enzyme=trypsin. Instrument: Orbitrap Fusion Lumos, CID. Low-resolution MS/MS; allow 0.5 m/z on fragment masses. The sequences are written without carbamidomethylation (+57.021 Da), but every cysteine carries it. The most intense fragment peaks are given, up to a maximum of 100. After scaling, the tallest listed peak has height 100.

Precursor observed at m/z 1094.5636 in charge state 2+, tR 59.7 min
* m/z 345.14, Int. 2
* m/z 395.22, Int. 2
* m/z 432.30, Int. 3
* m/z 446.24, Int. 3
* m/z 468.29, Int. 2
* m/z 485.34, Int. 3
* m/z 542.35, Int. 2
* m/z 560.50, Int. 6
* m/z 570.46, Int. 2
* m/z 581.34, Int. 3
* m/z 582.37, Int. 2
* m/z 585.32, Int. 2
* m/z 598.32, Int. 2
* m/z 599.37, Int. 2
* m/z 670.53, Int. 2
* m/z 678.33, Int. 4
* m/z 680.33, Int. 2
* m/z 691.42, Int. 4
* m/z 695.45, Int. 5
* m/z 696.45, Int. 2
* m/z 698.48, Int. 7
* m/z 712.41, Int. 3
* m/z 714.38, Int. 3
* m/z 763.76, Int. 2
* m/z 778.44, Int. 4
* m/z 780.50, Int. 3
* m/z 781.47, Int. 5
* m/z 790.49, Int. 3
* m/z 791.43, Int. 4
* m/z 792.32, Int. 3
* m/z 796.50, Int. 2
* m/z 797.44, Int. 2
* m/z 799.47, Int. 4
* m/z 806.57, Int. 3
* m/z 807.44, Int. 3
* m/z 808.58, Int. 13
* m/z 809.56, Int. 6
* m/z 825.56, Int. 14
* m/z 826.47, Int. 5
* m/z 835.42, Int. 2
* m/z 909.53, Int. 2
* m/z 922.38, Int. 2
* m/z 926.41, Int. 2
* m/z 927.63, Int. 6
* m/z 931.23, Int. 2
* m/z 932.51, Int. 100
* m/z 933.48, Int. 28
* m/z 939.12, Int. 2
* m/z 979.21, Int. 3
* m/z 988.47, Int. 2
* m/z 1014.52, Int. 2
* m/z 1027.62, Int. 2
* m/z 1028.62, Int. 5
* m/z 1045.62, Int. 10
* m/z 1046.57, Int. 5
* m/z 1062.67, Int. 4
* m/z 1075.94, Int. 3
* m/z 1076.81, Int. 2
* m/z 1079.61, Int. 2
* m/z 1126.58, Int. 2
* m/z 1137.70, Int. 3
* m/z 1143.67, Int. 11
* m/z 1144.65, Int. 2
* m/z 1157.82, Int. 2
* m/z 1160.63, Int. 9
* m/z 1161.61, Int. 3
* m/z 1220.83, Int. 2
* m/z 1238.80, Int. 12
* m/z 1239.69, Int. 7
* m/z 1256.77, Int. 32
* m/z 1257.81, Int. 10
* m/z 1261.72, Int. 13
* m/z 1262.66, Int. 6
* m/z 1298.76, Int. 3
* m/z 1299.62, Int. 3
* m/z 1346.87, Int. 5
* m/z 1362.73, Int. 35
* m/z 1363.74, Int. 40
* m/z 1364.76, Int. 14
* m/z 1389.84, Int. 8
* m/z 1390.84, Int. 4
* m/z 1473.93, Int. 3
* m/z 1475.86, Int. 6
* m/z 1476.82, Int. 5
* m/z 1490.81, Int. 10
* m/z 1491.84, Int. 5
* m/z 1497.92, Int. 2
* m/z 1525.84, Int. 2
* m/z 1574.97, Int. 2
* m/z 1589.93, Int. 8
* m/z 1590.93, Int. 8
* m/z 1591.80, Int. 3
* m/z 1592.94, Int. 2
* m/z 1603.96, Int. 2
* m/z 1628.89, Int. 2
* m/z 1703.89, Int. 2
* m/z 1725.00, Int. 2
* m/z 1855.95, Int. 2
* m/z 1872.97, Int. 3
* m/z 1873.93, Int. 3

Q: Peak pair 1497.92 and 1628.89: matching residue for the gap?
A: Difference 130.97, in line with methionine (M) (residue mass 131.04).

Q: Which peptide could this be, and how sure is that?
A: IVVTGDITQTDLPGSMQSGLR
Probability: 0.90
Lower-ranked matches: none

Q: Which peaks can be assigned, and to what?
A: 432.30 y4+, 542.35 y5-H2O+, 560.50 y5+, 585.32 b6+, 670.53 a7+, 691.42 y6+, 695.45 y13++, 698.48 b7+, 778.44 y7+, 781.47 b8-H2O+, 799.47 b8+, 835.42 y8+, 909.53 b9-H2O+, 927.63 b9+, 932.51 y9+, 933.48 y9+ 13C, 1027.62 y10-H2O+, 1045.62 y10+, 1046.57 y10+ 13C, 1143.67 b11+, 1144.65 b11+ 13C, 1160.63 y11+, 1161.61 y11+ 13C, 1238.80 b12-H2O+, 1256.77 b12+, 1257.81 b12+ 13C, 1261.72 y12+, 1262.66 y12+ 13C, 1389.84 y13+, 1390.84 y13+ 13C, 1490.81 y14+, 1491.84 y14+ 13C, 1497.92 b15+, 1628.89 b16+, 1872.97 a19+

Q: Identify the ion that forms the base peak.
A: m/z 932.51 corresponds to y9+, i.e. the last 9 residues (PGSMQSGLR), charge 1+.

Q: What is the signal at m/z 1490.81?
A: The peak at m/z 1490.81 is the ion y14+, which here means the last 14 residues (TQTDLPGSMQSGLR), charge 1+.

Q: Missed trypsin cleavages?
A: There are none.